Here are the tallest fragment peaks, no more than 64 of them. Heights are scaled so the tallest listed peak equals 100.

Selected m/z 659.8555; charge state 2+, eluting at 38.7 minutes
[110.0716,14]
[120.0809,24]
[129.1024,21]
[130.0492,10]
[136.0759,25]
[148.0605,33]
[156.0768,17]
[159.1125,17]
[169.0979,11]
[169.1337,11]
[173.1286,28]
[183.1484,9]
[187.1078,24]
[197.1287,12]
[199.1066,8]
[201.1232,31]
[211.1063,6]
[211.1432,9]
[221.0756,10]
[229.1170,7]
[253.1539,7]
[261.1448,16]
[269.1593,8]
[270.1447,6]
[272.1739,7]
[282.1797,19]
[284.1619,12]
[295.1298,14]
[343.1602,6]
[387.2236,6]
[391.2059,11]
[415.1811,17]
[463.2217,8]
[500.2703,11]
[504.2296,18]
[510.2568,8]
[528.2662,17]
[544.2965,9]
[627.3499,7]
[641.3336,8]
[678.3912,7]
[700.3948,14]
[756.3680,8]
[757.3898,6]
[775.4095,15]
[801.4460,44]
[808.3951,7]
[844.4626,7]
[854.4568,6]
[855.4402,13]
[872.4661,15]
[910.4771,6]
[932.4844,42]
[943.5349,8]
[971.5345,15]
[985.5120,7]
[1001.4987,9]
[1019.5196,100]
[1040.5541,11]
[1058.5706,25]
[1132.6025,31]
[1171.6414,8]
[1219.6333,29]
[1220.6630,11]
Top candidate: VSLSMTRPVSIE
Probability: 0.99
Next best: none in contention
Modified residues: none; Elemental formula: C56H99N15O19S; Calculated mass: 1317.6962 Da; Intensity explained: 63%; Bonds covered: 11 of 11; Measured neutral mass: 1317.696 Da; Residues the ladder does not order: none
Ion assignments:
- 130.0492: y1-H2O
- 148.0605: y1
- 159.1125: a2
- 169.0979: b2-H2O
- 169.1337: int. PV-CO
- 173.1286: int. SL-CO
- 187.1078: b2
- 197.1287: int. PV
- 201.1232: int. SL
- 261.1448: y2
- 282.1797: b3-H2O
- 284.1619: int. PVS
- 387.2236: b4
- 544.2965: y5
- 700.3948: y6
- 775.4095: b7
- 801.4460: y7
- 854.4568: b8-H2O
- 855.4402: b8-NH3
- 872.4661: b8
- 932.4844: y8
- 943.5349: a9
- 971.5345: b9
- 1001.4987: y9-H2O
- 1019.5196: y9
- 1040.5541: b10-H2O
- 1058.5706: b10
- 1132.6025: y10
- 1171.6414: b11
- 1219.6333: y11

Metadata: Sample details: run type: standard. The spectra were recorded with HCD fragmentation. Material: synthetic peptides.